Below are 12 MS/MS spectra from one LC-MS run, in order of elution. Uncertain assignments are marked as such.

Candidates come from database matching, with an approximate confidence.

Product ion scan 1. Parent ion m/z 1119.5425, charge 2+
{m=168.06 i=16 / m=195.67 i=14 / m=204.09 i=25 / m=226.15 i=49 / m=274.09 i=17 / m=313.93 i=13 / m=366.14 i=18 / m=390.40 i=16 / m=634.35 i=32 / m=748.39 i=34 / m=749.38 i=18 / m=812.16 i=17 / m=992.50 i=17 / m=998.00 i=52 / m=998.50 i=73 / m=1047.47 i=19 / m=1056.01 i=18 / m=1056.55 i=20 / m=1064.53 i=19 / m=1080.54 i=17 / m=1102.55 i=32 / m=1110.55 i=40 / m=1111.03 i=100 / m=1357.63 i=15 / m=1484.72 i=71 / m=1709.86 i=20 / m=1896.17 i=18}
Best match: QDGPMPKPHSVSLN(+0.98)DTETRK
Conf.: probable
Mods: deamidation on N14; Molecular formula: C93H152N28O34S; Mass error: -1.9 ppm; Bond coverage: 6 of 19; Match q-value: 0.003; Organism: Homo sapiens
Ion assignments: 634.35 = y5, 749.38 = y6, 1064.53 = y9, 1484.72 = y13, 1709.86 = y15, 998.00 = y18 2+, 1110.55 = p-H2O 2+, 1111.03 = p-NH3 2+, 226.15 = PK internal, 998.50 = y18 2+ isotope

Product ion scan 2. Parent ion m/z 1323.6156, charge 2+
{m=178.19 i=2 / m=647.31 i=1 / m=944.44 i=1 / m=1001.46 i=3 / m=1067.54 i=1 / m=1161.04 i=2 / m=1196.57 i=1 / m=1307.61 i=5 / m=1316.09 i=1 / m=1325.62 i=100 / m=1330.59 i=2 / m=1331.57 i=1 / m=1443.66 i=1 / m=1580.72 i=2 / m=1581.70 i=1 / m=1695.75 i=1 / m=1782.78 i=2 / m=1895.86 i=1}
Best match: unknown

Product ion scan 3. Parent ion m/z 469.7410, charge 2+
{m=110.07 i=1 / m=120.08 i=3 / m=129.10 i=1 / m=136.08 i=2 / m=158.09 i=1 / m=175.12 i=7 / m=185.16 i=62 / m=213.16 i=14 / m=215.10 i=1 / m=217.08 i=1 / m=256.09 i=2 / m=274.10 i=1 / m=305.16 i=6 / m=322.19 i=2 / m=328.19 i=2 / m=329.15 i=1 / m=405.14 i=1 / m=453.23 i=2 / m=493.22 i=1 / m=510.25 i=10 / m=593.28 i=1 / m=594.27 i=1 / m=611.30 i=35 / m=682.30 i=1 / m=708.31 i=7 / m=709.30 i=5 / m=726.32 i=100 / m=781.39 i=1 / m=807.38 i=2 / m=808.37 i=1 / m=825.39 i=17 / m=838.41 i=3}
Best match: LVDTGMFR
Conf.: secure
Mods: none; Molecular formula: C41H67N11O12S; Mass error: -1.8 ppm; Bond coverage: 7 of 7; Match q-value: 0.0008; Organism: Homo sapiens
Ion assignments: 175.12 = y1, 322.19 = y2, 453.23 = y3, 510.25 = y4, 611.30 = y5, 726.32 = y6, 825.39 = y7, 213.16 = b2, 328.19 = b3, 158.09 = y1-NH3, 305.16 = y2-NH3, 493.22 = y4-NH3, 593.28 = y5-H2O, 594.27 = y5-NH3, 708.31 = y6-H2O, 807.38 = y7-H2O, 808.37 = y7-NH3, 185.16 = a2, 215.10 = VD internal, 217.08 = DT internal, 256.09 = DTG-H2O internal, 274.10 = DTG internal, 405.14 = DTGM internal, 120.08 = imm. F

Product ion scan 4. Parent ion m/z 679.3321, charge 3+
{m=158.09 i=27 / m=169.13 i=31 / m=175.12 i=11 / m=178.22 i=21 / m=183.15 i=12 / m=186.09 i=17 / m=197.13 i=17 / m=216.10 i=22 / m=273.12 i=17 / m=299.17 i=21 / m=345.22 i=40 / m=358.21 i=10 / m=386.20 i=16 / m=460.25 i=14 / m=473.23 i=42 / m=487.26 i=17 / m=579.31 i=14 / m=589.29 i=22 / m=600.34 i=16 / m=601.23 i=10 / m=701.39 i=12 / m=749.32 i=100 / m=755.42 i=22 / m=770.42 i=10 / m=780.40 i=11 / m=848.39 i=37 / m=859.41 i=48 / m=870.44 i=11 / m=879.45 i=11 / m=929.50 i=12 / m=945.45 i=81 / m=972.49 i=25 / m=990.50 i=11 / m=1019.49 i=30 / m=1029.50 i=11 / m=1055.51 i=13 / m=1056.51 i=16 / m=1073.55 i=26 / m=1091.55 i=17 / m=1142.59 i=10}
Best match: NALVSHLD(-18.01)GTTPVC(+57.02)EDIGR
Conf.: uncertain
Lower-ranked matches: NALVSHLDGT(-18.01)TPVC(+57.02)EDIGR (outside chance); NALVS(-18.01)HLDGTTPVC(+57.02)EDIGR (outside chance)
Too few site-determining ions to place the modification firmly.
Organism: Homo sapiens
Ion assignments, assuming the first: 175.12 = y1, 345.22 = y3, 460.25 = y4, 589.29 = y5, 749.32 = y6, 848.39 = y7, 945.45 = y8, 473.23 = y8 2+, 186.09 = b2, 299.17 = b3, 990.50 = b10, 1091.55 = b11, 972.49 = b10-H2O, 1073.55 = b11-H2O, 158.09 = a2, 169.13 = PV-CO internal, 197.13 = PV internal

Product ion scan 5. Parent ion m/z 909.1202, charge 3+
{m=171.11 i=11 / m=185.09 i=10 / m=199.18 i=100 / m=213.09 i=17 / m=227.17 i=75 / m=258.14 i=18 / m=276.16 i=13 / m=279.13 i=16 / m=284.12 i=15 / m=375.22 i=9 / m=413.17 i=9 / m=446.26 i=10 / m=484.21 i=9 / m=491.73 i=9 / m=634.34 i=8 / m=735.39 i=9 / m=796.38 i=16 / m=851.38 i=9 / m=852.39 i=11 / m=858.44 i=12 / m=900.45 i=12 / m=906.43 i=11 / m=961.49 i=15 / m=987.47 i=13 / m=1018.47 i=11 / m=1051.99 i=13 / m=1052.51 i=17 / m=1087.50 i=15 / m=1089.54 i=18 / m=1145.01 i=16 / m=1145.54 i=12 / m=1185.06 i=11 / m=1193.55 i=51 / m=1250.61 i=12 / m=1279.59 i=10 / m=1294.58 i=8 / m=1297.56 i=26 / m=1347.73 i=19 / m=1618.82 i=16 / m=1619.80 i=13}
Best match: LLLPDAEAQLDREGDAGPETSTAVEK
Conf.: secure
Mods: none; Molecular formula: C115H189N31O45; Mass error: -2.4 ppm; Bond coverage: 13 of 25; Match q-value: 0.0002; Organism: Homo sapiens
Ion assignments: 276.16 = y2, 375.22 = y3, 446.26 = y4, 634.34 = y6, 735.39 = y7, 961.49 = y9, 1089.54 = y11, 987.47 = y19 2+, 1051.99 = y20 2+, 1087.50 = y21 2+, 1145.01 = y22 2+, 1193.55 = y23 2+, 227.17 = b2, 258.14 = y2-H2O, 1185.06 = y23-NH3 2+, 1618.82 = b15-H2O, 1619.80 = b15-NH3, 199.18 = a2, 171.11 = AV internal, 185.09 = PD-CO internal, 213.09 = PD internal, 284.12 = PDA internal, 413.17 = PDAE internal

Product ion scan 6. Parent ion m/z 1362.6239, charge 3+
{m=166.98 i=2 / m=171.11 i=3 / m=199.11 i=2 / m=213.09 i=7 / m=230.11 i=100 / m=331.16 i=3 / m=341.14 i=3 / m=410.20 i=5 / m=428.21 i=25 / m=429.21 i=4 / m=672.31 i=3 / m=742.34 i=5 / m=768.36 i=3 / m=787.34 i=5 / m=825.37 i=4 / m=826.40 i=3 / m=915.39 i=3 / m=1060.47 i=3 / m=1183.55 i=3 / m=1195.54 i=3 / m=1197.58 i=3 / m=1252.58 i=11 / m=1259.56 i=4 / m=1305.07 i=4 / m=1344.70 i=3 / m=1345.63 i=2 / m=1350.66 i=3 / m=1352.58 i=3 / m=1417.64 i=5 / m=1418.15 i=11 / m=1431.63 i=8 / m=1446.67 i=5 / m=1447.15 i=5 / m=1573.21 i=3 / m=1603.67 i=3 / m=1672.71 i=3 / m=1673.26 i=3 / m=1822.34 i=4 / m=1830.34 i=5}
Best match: WQNKDDQGSTVGN(+0.98)GDQHPLGLDEDLLGPGVAEGEGAPTPN
Conf.: probable
Mods: deamidation on N13; Molecular formula: C172H261N49O67; Mass error: -0.6 ppm; Bond coverage: 12 of 39; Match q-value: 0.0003; Organism: Homo sapiens
Ion assignments: 230.11 = y2, 331.16 = y3, 428.21 = y4, 742.34 = y8, 1195.54 = y13, 1252.58 = y14, 672.31 = b5, 787.34 = b6, 915.39 = b7, 1259.56 = b11, 1431.63 = b13, 1603.67 = b15, 1417.64 = b26 2+, 213.09 = y2-NH3, 410.20 = y4-H2O, 1352.58 = b25-NH3 2+, 171.11 = LG internal, 199.11 = PT internal, 1418.15 = b26 2+ isotope

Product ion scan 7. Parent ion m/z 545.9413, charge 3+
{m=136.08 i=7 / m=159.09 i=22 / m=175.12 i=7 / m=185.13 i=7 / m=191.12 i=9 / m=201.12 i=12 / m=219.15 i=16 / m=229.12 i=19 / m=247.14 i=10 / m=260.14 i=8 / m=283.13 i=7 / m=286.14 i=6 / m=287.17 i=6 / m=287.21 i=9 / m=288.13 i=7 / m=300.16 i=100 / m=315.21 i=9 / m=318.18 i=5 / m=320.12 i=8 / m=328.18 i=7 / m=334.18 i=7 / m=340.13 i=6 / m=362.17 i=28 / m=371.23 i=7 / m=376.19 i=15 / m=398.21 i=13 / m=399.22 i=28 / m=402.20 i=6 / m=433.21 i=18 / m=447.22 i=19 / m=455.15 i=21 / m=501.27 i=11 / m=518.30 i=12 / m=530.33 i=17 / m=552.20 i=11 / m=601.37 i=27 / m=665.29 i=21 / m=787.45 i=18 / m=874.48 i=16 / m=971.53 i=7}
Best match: DSHDPLPSWAELLR
Conf.: secure
Mods: none; Molecular formula: C73H110N20O23; Mass error: -2.0 ppm; Bond coverage: 9 of 13; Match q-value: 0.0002; Organism: Homo sapiens
Ion assignments: 175.12 = y1, 530.33 = y4, 601.37 = y5, 787.45 = y6, 874.48 = y7, 971.53 = y8, 340.13 = b3, 455.15 = b4, 552.20 = b5, 665.29 = b6, 159.09 = imm. W

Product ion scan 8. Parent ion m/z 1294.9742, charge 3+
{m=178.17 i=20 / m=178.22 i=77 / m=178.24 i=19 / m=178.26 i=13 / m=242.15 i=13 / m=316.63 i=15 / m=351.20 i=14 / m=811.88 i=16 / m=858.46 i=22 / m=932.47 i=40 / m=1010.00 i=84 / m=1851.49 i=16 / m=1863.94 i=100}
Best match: no peptide assigned

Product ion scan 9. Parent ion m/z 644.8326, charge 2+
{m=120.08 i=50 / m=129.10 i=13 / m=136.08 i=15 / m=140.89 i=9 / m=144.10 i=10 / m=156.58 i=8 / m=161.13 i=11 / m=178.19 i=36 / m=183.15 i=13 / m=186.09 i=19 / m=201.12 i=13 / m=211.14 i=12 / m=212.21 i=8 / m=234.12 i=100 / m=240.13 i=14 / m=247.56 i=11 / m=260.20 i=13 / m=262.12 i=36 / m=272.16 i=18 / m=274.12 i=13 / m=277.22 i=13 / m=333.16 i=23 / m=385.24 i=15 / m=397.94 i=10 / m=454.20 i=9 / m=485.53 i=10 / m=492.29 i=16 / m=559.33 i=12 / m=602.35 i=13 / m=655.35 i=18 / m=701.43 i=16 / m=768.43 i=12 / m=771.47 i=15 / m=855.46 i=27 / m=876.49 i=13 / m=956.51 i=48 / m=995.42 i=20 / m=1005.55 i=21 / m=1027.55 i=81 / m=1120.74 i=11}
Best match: EDLMAGIIIAGW
Conf.: outside chance
Ion assignments: 262.12 = y2, 333.16 = y3, 956.51 = b9, 1027.55 = b10

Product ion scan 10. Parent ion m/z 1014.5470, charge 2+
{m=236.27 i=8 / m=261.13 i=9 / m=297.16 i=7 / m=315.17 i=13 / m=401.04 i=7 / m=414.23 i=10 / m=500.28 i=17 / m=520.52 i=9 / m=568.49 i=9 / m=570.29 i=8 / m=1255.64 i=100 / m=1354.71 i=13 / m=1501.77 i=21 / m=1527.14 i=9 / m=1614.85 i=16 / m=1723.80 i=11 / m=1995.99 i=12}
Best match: NTVVLFVPQQEAWVVE(+14.02)R
Conf.: outside chance
Lower-ranked matches: NTVVLFVPQQE(+14.02)AWVVER (outside chance); NTVVLFVPQQEAWVVER(+14.02) (outside chance)
Too few site-determining ions to place the modification firmly.
Ion assignments, assuming the first: 1255.64 = y10, 1354.71 = y11, 1501.77 = y12, 1614.85 = y13, 315.17 = b3, 414.23 = b4, 297.16 = b3-H2O

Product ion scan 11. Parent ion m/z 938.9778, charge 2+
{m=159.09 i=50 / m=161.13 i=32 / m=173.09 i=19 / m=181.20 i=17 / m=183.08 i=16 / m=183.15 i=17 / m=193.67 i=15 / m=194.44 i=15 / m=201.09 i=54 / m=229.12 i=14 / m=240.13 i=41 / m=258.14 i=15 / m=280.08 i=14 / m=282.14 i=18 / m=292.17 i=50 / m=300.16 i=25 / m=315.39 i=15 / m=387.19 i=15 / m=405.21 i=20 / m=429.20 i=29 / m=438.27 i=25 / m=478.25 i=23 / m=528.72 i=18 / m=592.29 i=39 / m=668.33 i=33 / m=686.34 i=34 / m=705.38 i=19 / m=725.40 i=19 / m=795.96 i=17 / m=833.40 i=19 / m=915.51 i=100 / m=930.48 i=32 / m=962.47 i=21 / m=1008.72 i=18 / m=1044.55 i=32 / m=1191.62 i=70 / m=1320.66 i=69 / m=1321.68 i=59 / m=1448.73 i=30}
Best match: no confident match

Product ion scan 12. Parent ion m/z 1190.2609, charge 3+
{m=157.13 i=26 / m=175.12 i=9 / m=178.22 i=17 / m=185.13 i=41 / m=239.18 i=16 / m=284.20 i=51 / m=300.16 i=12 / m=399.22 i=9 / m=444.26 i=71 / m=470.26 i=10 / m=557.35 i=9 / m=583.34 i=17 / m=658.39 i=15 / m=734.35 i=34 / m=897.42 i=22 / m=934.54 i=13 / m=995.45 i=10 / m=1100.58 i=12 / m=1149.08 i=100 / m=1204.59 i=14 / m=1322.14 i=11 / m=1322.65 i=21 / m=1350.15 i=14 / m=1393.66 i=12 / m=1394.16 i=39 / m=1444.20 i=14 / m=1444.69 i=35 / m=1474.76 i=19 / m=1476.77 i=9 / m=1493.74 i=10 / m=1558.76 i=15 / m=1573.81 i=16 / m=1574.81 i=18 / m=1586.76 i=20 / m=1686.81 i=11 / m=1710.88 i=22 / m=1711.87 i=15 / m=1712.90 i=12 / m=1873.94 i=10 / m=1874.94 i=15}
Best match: ALVIGEVTSGGC(+57.02)QPPQTYHVD(-18.01)DTNLYLTIPTAR
Conf.: uncertain
Lower-ranked matches: ALVIGEVTSGGC(+57.02)QPPQTYHVDD(-18.01)TNLYLTIPTAR (outside chance); ALVIGEVTSGGC(+57.02)QPPQTYHVDDT(-18.01)NLYLTIPTAR (outside chance)
Too few site-determining ions to place the modification firmly.
Organism: Homo sapiens
Ion assignments, assuming the first: 175.12 = y1, 444.26 = y4, 557.35 = y5, 658.39 = y6, 934.54 = y8, 1474.76 = y13, 1573.81 = y14, 1710.88 = y15, 1873.94 = y16, 1100.58 = y19 2+, 1149.08 = y20 2+, 1350.15 = y24 2+, 1393.66 = y25 2+, 1444.20 = y26 2+, 1493.74 = y27 2+, 1586.76 = y29 2+, 185.13 = b2, 284.20 = b3, 583.34 = b6, 1204.59 = y21-NH3 2+, 157.13 = a2, 300.16 = IGE internal, 399.22 = VIGE internal, 1394.16 = y25 2+ isotope, 1444.69 = y26 2+ isotope, 1574.81 = y14 isotope, 1874.94 = y16 isotope

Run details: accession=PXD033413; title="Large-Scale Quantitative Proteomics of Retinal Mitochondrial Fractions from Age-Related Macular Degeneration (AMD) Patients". The sample comes from Homo sapiens. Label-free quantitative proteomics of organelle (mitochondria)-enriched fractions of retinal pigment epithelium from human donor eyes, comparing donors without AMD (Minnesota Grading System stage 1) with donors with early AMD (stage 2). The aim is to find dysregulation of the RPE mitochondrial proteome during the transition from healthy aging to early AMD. Proteins were digested with trypsin. Instrument = Orbitrap Fusion Lumos.